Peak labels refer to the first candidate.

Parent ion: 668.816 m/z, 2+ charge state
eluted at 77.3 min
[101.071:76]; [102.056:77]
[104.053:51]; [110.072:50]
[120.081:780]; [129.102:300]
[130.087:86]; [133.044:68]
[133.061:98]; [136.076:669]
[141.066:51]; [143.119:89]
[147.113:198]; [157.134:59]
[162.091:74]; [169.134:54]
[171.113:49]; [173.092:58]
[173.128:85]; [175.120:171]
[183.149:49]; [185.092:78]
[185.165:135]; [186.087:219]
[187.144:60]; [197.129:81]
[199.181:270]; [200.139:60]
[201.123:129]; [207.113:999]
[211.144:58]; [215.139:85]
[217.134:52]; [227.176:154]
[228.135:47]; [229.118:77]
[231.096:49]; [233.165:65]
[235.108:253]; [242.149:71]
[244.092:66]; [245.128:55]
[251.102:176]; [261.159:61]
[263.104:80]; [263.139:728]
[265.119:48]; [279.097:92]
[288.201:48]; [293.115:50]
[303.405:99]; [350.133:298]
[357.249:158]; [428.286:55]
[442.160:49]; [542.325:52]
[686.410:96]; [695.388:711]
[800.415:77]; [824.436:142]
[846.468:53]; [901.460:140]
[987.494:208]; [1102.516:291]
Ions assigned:
m/z 102.06: imm(E)
m/z 120.08: imm(F)
m/z 136.08: imm(Y)
m/z 175.12: y1
m/z 207.11: a2
m/z 217.13: internal PF-CO
m/z 235.11: b2
m/z 245.13: internal PF
m/z 251.10: internal DY-CO
m/z 263.10: internal FD
m/z 265.12: internal YE-CO
m/z 279.10: internal DY
m/z 288.20: y2
m/z 293.12: internal YE
m/z 350.13: b3
m/z 695.39: y5
m/z 824.44: y6
m/z 987.49: y7
m/z 1102.52: y8
Potential peptides:
1. SFDYEPFYLR, firm
Calculated monoisotopic mass: 1335.6136 Da; Matched intensity: 52%; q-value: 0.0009; Precursor neutral mass: 1335.617 Da; Peptide ends: one end was not made by the enzyme; Order taken from the database: S1-F2, P6-Y8

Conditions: Protease: trypsin. Fragmentation type: HCD.